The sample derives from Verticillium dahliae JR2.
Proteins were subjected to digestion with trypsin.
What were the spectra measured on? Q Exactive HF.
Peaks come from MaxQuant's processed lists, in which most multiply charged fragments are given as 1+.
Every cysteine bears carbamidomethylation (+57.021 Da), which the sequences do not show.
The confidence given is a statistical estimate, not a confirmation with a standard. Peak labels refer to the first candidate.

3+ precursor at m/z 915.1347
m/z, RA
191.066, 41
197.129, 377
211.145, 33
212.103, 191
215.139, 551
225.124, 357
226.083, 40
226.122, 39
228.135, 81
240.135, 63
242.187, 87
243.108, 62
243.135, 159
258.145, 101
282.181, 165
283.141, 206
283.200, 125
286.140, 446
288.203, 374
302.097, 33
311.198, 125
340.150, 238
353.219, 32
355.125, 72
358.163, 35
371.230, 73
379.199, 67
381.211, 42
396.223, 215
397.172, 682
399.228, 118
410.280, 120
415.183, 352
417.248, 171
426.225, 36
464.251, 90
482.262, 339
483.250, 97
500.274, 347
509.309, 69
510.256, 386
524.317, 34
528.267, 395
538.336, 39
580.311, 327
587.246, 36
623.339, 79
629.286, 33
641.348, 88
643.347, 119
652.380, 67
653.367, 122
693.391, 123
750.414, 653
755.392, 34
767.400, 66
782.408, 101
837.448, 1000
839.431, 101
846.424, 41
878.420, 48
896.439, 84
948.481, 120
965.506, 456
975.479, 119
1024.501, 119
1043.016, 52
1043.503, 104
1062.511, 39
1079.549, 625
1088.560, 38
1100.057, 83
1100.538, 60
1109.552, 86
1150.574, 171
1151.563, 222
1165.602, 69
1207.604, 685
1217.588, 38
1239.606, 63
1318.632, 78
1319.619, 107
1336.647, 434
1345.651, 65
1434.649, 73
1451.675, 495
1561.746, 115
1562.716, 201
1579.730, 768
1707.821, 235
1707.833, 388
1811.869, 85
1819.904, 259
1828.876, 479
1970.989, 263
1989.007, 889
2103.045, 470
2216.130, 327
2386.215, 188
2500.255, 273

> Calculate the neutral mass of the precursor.
That works out to 2742.382 Da: (m/z − 1.00728) × 3.

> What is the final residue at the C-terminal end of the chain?
R (arginine).

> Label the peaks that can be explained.
837.45 is y7, 1989.01 is y18, 1579.73 is y14, 1207.60 is y11, 397.17 is b4-H2O, 750.41 is y6, 1079.55 is y9, 215.14 is a2, 1451.68 is y13, 2103.05 is y19, 965.51 is y8, 286.14 is internal LDG, 1336.65 is y12, 528.27 is b5, 1707.83 is y15, 510.26 is b5-H2O, 288.20 is y2, 225.12 is b2-H2O, 415.18 is b4, 500.27 is a5, 580.31 is y4, 2216.13 is y20, 1970.99 is y18-H2O, 340.15 is b3-H2O, 396.22 is internal INPA, 283.14 is internal NPA, 1562.72 is y14-NH3, 212.10 is internal NP, 2386.22 is y22, 1150.57 is y10, 417.25 is y3, 282.18 is internal PAL, 243.14 is b2, 693.39 is y5, 948.48 is y8-NH3, 1319.62 is y12-NH3, 1043.50 is y19-NH3++, 258.15 is internal SGL, 483.25 is y8++, 641.35 is b6, 242.19 is internal LK, 1100.06 is y20-NH3++, 228.14 is internal IN, 623.34 is b6-H2O, 1318.63 is y12-H2O, 1434.65 is y13-NH3, 240.14 is internal SGL-H2O, 243.11 is internal NQ, 1043.02 is y19-H2O++, 538.34 is internal PALKQ, 1062.51 is y9-NH3, 358.16 is b3, 755.39 is b7, 302.10 is internal DEG

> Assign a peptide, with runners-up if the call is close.
ELDGLINPALKQDEGANQSGLYELR - near certain, 99%

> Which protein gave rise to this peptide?
Ubiquitin carboxyl-terminal hydrolase (BJF96_g10144, A0AA44W7X4), residues 460 to 484; it is shared, with other genes numbering 1.

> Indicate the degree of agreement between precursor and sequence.
The error is -0.1 ppm, given a calculated m/z of 915.1348.

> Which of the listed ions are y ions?
y2, y3, y4, y5, y6, y7, y8, y9, y10, y11, y12, y13, y14, y15, y18, y19, y20 and y22.